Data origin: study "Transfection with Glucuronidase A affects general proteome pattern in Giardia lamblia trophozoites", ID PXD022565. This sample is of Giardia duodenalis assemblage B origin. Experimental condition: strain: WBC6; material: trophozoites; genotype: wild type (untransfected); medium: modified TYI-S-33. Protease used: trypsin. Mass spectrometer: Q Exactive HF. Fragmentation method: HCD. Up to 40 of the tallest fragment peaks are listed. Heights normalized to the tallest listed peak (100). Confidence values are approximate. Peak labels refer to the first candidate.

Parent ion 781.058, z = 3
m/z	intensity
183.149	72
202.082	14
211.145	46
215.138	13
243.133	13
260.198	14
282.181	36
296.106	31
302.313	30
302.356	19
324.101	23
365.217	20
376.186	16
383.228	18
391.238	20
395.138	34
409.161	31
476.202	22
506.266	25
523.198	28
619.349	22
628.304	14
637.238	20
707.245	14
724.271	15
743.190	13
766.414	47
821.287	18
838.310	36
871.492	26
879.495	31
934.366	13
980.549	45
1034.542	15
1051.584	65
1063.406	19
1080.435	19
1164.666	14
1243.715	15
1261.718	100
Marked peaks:
  260.198 y2
  391.238 y3
  506.266 y4
  619.349 y5
  766.414 y6
  879.495 y7
  980.549 y8
  1051.584 y9
  1164.666 y10
  1261.718 y11
  324.101 b2
  395.138 b3
  523.198 b4
  637.238 b5
  724.271 b6
  838.310 b7
  1080.435 b9
  1034.542 y9-NH3
  1243.715 y11-H2O
  707.245 b6-NH3
  821.287 b7-NH3
  934.366 b8-NH3
  1063.406 b9-NH3
  296.106 a2
  183.149 internal PL-CO
  202.082 internal NS
  211.145 internal PL
  215.138 internal TL
  243.133 internal LE
  282.181 internal PLA
  376.186 internal FLD
  383.228 internal PLAT
Candidate: C[Carbamidomethyl]YAQNSNLEPLATLFLDMIK (near certain)
Modified residues: carbamidomethylation on C1 | Formula: C104H165N25O32S2 | Bonds covered: 16 of 19 | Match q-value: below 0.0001 | Observed mass: 2340.152 Da | Order not shown by the fragments: C1-Y2, L8-E9, I19-K20